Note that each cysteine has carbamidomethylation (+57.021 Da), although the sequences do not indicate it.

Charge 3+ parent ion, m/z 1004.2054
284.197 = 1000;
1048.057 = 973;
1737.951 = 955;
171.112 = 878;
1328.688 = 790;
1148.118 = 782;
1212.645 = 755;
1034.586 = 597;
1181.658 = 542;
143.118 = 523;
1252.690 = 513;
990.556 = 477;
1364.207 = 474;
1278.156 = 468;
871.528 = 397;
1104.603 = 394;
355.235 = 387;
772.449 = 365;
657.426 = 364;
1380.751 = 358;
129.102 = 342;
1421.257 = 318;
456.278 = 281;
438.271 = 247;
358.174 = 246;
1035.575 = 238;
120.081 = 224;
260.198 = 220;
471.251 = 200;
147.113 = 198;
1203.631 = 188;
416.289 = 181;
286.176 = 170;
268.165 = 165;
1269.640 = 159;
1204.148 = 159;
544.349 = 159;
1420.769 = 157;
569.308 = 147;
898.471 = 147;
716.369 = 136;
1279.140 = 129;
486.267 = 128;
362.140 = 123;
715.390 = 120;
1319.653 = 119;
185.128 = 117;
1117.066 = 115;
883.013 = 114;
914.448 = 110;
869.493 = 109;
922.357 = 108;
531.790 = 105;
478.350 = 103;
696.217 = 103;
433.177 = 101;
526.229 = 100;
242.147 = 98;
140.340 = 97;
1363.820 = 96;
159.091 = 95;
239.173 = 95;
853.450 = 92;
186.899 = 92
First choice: AVLATMESLN(deam)GGKPFLQAFYVDLQGVIK (99%)
Mods: deamidation on N10
Calculated monoisotopic mass: 3009.5885 Da
Precursor mass error: +1.9 ppm
Matched intensity: 86%
Measured neutral mass: 3009.594 Da
Order not fixed by the main ion series: A1-V2, G11-K13, P14-L16, G25-V26
Peak annotations:
y1 147.113
y2 260.198
y4 416.289
y5 544.349
y6 657.426
y7 772.449
y8 871.528
y9 1034.586
y10 1181.658
y11 1252.690
y12 1380.751
y15 1737.951
y15^2+ 869.493
y18^2+ 990.556
y19^2+ 1048.057
y20^2+ 1104.603
y21^2+ 1148.118
y22^2+ 1212.645
y23^2+ 1278.156
y24^2+ 1328.688
y25^2+ 1364.207
y26^2+ 1420.769
b2 171.112
b3 284.197
b4 355.235
b5 456.278
b7 716.369
y1-H2O 129.102
y22-H2O^2+ 1203.631
y22-NH3^2+ 1204.148
y23-NH3^2+ 1269.640
b5-H2O 438.271
b6-H2O 569.308
b9-H2O 898.471
a2 143.118
internal LA 185.128
internal LAT-H2O 268.165
internal LAT 286.176
internal N(deam)GGK 358.174
internal TME 362.140
internal ATME 433.177
internal PFLQ 486.267
immonium F 120.081

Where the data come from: Source species: Homo sapiens. The peptides come from proteins digested with trypsin. These are HCD spectra.